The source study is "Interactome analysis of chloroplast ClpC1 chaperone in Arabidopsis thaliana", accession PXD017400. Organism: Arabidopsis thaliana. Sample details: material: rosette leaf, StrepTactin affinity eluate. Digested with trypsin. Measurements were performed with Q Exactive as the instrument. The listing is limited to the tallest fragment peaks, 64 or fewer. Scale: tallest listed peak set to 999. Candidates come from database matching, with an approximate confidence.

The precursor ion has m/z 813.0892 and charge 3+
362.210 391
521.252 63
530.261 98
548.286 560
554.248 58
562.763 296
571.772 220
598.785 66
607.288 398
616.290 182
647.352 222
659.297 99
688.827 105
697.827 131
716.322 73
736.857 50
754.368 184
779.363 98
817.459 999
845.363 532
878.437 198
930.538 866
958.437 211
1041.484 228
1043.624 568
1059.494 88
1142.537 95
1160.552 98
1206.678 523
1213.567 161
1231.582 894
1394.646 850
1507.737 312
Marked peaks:
* 362.210 = y3 +SQK
* 548.286 = y4 +W
* 647.352 = y5 +V
* 817.459 = y7 +LG
* 930.538 = y8 +L
* 1043.624 = y9 +L
* 1206.678 = y10 +Y
* 659.297 = b6
* 716.322 = b7 +G
* 845.363 = b8 +E
* 958.437 = b9 +L
* 1059.494 = b10 +T
* 530.261 = b10++
* 1160.552 = b11 +T
* 1231.582 = b12 +A
* 616.290 = b12++
* 1394.646 = b13 +Y
* 697.827 = b13++
* 1507.737 = b14 +L
* 754.368 = b14++
* 1041.484 = b10-H2O
* 521.252 = b10-H2O++
* 1142.537 = b11-H2O
* 571.772 = b11-H2O++
* 1213.567 = b12-H2O
* 607.288 = b12-H2O++
* 688.827 = b13-H2O++
Best hit: NKSDVDGELTTAYLLLGVWSQK - confident, 99%
Modified residues: none
Formula: C109H173N27O36
Mass error: -3.2 ppm
Intensity explained: 92%
Bond coverage: 13 of 21
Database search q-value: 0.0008
Observed mass: 2436.246 Da